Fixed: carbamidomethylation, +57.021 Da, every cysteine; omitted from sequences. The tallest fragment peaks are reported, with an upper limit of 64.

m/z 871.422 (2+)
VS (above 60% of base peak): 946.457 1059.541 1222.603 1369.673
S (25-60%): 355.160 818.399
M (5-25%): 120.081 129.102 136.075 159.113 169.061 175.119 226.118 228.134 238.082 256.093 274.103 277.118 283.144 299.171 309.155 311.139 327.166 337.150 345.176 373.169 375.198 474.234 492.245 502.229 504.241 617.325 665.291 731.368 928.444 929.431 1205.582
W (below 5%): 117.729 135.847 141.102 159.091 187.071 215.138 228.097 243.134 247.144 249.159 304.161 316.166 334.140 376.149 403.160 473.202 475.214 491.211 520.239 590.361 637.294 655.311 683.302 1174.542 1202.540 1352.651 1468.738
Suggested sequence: EGSVFYIQSNLEAER
Chance of being right: 0.99
Modifications: none
Calculated monoisotopic mass: 1740.8319 Da
Explained intensity: 83%
Bonds covered: 13 of 14
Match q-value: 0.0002
Residues the ladder does not order: E1-G2
Fragment matches: imm. F (120.081), imm. Y (136.075), b2-18 (169.061), y1 (175.119), b2 (187.071), int. LE-28 (215.138), int. NL (228.134), int. LE (243.134), int. VF (247.144), b3-18 (256.093), b3 (274.103), int. FY-28 (283.144), y2 (304.161), int. FY (311.139), a4 (345.176), b4-18 (355.160), b4 (373.169), y3 (375.198), a5 (492.245), b5-18 (502.229), y4 (504.241), b5 (520.239), y5 (617.325), a6 (655.311), b6-18 (665.291), b6 (683.302), y6 (731.368), y7 (818.399), y8-18 (928.444), y8-17 (929.431), y8 (946.457), y9 (1059.541), y10-17 (1205.582), y10 (1222.603), y11-17 (1352.651), y11 (1369.673), y12 (1468.738)

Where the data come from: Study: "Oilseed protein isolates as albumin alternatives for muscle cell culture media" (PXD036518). Sample conditions: organism: Glycine max; material: soybean protein isolate; extract: alkaline extraction, acid precipitation, soluble at pH 7.2, ultrafiltration 3 kDa. The proteins had been digested by trypsin. Run on Orbitrap Exploris 480, fragmented with HCD.